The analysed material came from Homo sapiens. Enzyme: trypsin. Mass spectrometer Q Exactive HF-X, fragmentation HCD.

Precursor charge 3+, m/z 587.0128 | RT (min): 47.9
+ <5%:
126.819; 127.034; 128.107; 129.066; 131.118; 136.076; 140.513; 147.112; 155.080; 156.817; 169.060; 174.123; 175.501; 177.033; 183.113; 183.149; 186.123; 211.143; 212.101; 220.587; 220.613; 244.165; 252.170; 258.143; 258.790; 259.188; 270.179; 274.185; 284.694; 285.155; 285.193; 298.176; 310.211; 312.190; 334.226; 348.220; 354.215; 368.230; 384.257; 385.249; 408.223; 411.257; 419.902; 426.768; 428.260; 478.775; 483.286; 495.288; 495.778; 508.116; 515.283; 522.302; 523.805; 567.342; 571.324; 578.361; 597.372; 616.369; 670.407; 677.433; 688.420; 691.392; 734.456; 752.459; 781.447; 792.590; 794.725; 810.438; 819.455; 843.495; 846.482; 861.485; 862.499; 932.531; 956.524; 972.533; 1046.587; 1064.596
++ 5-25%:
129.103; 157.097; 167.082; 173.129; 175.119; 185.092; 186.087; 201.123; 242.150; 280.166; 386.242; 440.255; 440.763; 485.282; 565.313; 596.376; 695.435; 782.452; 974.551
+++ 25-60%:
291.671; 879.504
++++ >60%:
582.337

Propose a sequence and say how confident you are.
VGKTPIVGQPSIPGGPVR
Confidence in the match: 99%

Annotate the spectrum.
129.103,a2
155.080,internal-PG
157.097,b2
167.082,internal-PS-H2O
173.129,internal-SI-CO
175.119,y1
183.113,internal-SI-H2O
183.149,internal-PI-CO
185.092,internal-PS
186.087,internal-GQ
186.123,y3^2
201.123,internal-SI
211.143,internal-PI
212.101,internal-PGG
242.150,b5^2
270.179,internal-IVG
274.185,y2
280.166,internal-PSI-H2O
285.155,internal-VGQ
285.193,b3
291.671,y6^2
298.176,internal-PSI
310.211,internal-PIV
312.190,internal-TPI
354.215,y3-NH3
368.230,b4-H2O
386.242,b4
408.223,internal-PGGPV
411.257,internal-TPIV
428.260,y4
440.255,y9^2
440.763,b9^2
485.282,y5
495.288,internal-PIVGQ
523.805,b11-H2O^2
565.313,y6-NH3
578.361,b6-H2O
582.337,y6
596.376,b6
677.433,b7-H2O
734.456,b8-H2O
752.459,b8
782.452,y8
861.485,y9-H2O
879.504,y9
1046.587,b11-H2O

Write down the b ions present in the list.
b2, b3, b4, b5, b6, b8 and b9.

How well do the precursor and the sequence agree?
Error in ppm: +0.8 (calculated m/z 587.0123).

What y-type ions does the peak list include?
y1, y2, y3, y4, y5, y6, y8 and y9.

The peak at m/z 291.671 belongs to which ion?
Ion: y6^2. m/z: 291.671. Corresponds to the last 6 residues (PGGPVR), charge 2+.